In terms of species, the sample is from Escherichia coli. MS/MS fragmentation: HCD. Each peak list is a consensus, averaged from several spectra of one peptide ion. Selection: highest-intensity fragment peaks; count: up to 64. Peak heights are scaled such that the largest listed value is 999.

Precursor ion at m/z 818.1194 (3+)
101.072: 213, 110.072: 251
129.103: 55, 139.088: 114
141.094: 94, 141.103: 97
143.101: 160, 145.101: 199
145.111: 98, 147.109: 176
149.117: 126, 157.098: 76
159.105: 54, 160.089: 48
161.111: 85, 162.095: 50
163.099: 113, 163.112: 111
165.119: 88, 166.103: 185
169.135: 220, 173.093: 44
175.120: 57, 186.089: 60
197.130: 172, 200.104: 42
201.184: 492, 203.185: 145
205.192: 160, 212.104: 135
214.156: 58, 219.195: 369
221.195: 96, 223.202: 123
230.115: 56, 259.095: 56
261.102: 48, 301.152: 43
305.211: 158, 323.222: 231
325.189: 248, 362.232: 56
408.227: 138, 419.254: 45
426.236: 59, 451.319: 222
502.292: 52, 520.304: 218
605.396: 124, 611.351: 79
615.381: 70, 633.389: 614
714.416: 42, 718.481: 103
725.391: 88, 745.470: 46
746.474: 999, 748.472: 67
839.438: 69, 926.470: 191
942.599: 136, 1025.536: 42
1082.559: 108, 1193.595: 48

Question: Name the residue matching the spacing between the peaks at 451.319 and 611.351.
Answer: The step is 160.032; cysteine (C) with carbamidomethylation has residue mass 160.031 and matches it.

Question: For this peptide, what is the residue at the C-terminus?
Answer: K, lysine.

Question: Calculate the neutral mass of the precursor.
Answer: (m/z − 1.00728) × 3 = 2451.336 Da.

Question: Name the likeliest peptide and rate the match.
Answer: (itraq8)-GGTLIPVQTAQGVSNNC(cam)K(itraq8)
Posterior probability: 0.99

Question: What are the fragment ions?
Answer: b5 = 746.474 | b4 = 633.389 | internal PVQ = 325.189 | y1 = 451.319 | b3 = 520.304 | Q immonium = 101.072 | y5 = 926.470 | intact tag = 305.211 | b7 = 942.599 | a4 = 605.396 | y7 = 1082.559 | a5 = 718.481 | y3 = 725.391 | y2 = 611.351 | b4-H2O = 615.381 | y4 = 839.438 | internal PVQT = 426.236 | b1 = 362.232 | b3-H2O = 502.292 | y8-NH3 = 1193.595 | b2 = 419.254 | internal QTA = 301.152 | y6 = 1025.536

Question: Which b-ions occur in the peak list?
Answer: b1, b2, b3, b4, b5 and b7.

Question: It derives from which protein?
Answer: Uncharacterized protein YoaF (yoaF, P64493), residues 45 to 62.